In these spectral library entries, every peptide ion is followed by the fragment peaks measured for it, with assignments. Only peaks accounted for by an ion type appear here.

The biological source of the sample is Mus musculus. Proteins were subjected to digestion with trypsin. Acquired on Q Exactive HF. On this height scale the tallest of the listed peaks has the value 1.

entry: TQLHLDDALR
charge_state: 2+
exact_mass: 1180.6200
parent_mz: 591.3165
mz: [84.045, 86.097, 101.071, 110.072, 112.087, 158.092, 175.119, 202.119, 212.103, 223.156, 230.114, 251.150, 271.177, 288.202, 302.098, 343.197, 359.240, 364.235, 452.260, 474.267, 476.763, 480.258, 481.202, 532.275, 589.293, 702.378, 822.412, 823.397, 839.436, 952.524]
intensity: [0.053, 0.206, 0.049, 0.415, 0.030, 0.052, 0.230, 0.028, 0.062, 0.120, 0.520, 0.209, 0.033, 0.027, 0.031, 0.047, 0.346, 0.034, 0.041, 0.279, 0.035, 0.053, 0.041, 0.043, 0.388, 0.686, 0.018, 0.020, 1.000, 0.305]
label: ["immonium Q-NH3", "immonium L/I", "immonium Q", "immonium H", "immonium R-NH3", "y1-NH3", "y1", "a2", "b2-H2O", "internal-LH-CO", "b2", "internal-LH", "y2-NH3", "y2", "internal-DDA", "b3", "y3", "internal-LHL", "a4", "y4", "y8^2", "b4", "internal-HLDD", "y9-NH3^2", "y5", "y6", "y7-NH3", "b7", "y7", "y8"]
Estimated confidence: high

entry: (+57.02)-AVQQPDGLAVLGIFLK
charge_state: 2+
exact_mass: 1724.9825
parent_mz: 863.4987
mz: [120.081, 129.066, 129.102, 130.086, 147.112, 200.139, 213.087, 228.135, 257.125, 260.198, 270.109, 318.182, 341.218, 356.193, 383.193, 407.265, 431.265, 454.229, 484.255, 520.350, 553.296, 577.371, 690.456, 789.523, 860.562, 1030.668, 1145.694, 1242.746, 1352.783, 1353.792, 1481.834]
intensity: [0.039, 0.091, 0.032, 0.034, 0.061, 1.000, 0.044, 0.481, 0.244, 0.057, 0.080, 0.068, 0.037, 0.217, 0.054, 0.135, 0.047, 0.114, 0.053, 0.037, 0.151, 0.233, 0.251, 0.130, 0.192, 0.164, 0.045, 0.738, 0.045, 0.076, 0.047]
label: ["immonium F", "b1", "y1-H2O", "y1-NH3", "y1", "a2", "internal-PD", "b2", "internal-QQ", "y2", "internal-PDG", "internal-GIF", "internal-GLAV", "b3", "internal-PDGL", "y3", "internal-LGIF", "internal-PDGLA", "b4", "y4", "internal-PDGLAV", "y5", "y6", "y7", "y8", "y10", "y11", "y12", "y13-H2O", "y13-NH3", "y14-NH3"]
Estimated confidence: fairly high